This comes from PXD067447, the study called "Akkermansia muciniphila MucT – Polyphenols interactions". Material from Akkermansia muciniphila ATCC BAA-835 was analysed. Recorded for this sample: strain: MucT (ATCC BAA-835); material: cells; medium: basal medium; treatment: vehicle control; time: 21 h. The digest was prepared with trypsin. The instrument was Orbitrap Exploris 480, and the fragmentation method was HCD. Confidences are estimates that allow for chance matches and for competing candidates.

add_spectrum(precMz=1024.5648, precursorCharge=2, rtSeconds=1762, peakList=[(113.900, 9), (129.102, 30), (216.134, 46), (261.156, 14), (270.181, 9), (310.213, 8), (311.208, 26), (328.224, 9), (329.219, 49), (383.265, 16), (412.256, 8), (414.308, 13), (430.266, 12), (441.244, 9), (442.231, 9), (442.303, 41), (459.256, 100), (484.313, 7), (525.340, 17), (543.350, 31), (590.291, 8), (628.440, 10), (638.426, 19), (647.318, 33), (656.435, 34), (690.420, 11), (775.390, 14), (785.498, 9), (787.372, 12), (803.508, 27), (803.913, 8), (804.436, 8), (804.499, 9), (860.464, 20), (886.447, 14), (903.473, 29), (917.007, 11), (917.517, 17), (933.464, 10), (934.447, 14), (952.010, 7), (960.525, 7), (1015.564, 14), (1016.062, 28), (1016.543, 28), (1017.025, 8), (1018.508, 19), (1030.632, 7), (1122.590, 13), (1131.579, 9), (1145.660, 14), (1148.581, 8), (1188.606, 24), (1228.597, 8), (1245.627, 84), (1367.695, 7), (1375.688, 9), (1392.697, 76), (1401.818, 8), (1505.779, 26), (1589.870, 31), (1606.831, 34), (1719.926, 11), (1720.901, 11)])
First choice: SKIITLFGGLDQKGMPTNK
Assignment confidence: 99%
PTMs: none
Explained intensity: 81%
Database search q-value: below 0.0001
From protein: Uncharacterized protein (Amuc_0174, B2ULX4)
Protein's organism: Akkermansia muciniphila
Observed mass: 2047.115 Da
Order not shown by the fragments: S1-K2, Q12-K13, P16-T17, N18-K19
Interpreted peaks:
| m/z | ion |
|---|---|
| 261.156 | y2 +NK |
| 459.256 | y4 +PT |
| 590.291 | y5 +M |
| 647.318 | y6 +G |
| 903.473 | y8 +QK |
| 1018.508 | y9 +D |
| 1131.579 | y10 +L |
| 1188.606 | y11 +G |
| 1245.627 | y12 +G |
| 1392.697 | y13 +F |
| 1505.779 | y14 +L |
| 1606.831 | y15 +T |
| 803.913 | y15^2 |
| 1719.926 | y16 +I |
| 860.464 | y16^2 |
| 917.007 | y17^2 +I |
| 216.134 | b2 +SK |
| 329.219 | b3 +I |
| 442.303 | b4 +I |
| 543.350 | b5 +T |
| 656.435 | b6 +L |
| 803.508 | b7 +F |
| 1030.632 | b10 +GGL |
| 1145.660 | b11 +D |
| 1401.818 | b13 +QK |
| 1589.870 | b15 +GM |
| 129.102 | y1-H2O |
| 441.244 | y4-H2O |
| 442.231 | y4-NH3 |
| 886.447 | y8-NH3 |
| 1228.597 | y12-NH3 |
| 311.208 | b3-H2O |
| 525.340 | b5-H2O |
| 638.426 | b6-H2O |
| 785.498 | b7-H2O |
| 414.308 | a4 |
| 628.440 | a6 |
| 1015.564 | parent-H2O^2 |
| 1016.062 | parent-NH3^2 |
| 310.213 | internal-IIT-H2O |
| 328.224 | internal-IIT |
| 917.517 | y17^2 M+1 |